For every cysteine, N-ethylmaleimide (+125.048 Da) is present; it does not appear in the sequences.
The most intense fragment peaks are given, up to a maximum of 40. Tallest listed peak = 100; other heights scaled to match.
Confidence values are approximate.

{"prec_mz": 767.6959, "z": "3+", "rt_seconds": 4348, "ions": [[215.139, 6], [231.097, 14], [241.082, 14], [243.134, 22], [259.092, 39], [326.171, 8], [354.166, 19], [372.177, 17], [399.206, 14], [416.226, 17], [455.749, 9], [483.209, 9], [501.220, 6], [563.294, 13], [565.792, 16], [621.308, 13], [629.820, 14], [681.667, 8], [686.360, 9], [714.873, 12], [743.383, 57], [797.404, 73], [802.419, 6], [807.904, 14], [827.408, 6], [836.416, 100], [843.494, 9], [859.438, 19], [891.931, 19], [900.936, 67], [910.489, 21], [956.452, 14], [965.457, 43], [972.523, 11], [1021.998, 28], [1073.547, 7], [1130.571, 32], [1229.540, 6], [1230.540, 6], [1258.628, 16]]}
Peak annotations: [(215.139, "internal EL-28"), (231.097, "a2"), (241.082, "b2-18"), (243.134, "internal EL"), (259.092, "b2"), (354.166, "b3-18"), (372.177, "b3"), (399.206, "y7^2"), (416.226, "y4"), (455.749, "y8^2"), (483.209, "b4-18"), (501.220, "b4"), (563.294, "y5"), (565.792, "y10^2"), (621.308, "y11-17^2"), (629.820, "y11^2"), (681.667, "y19^3"), (686.360, "y12^2"), (714.873, "y13^2"), (743.383, "y14^2"), (797.404, "y7"), (807.904, "y15^2"), (827.408, "y16-18^2"), (836.416, "y16^2"), (891.931, "y17-18^2"), (900.936, "y17^2"), (910.489, "y8"), (956.452, "y18-18^2"), (965.457, "y18^2"), (1021.998, "y19^2"), (1073.547, "y9"), (1130.571, "y10"), (1258.628, "y11")]
Best match: EELEEGEGGLQGYLPHFGPSR
Assignment confidence: 0.99
PTMs: none | Monoisotopic mass: 2300.0709 Da | Share of listed intensity explained: 92% | Protein match: chitin synthase (FGENESH: predicted gene_1.126, A0A0K3C723) | Location: 841-861 | Species: Rhodotorula toruloides | Observed mass: 2300.066 Da

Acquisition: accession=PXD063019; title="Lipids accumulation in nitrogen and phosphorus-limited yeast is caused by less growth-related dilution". The study covers Yarrowia lipolytica and Rhodotorula toruloides. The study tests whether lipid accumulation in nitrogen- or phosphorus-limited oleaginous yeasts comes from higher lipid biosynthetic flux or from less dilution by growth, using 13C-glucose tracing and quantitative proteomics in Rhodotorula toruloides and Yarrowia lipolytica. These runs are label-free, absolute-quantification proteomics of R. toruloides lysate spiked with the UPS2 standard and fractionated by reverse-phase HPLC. Sample conditions: strain: IFO0880; material: cells; method: label-free data-dependent acquisition, Orbitrap Fusion Lumos. For digestion, trypsin was used. Fragmentation method: HCD.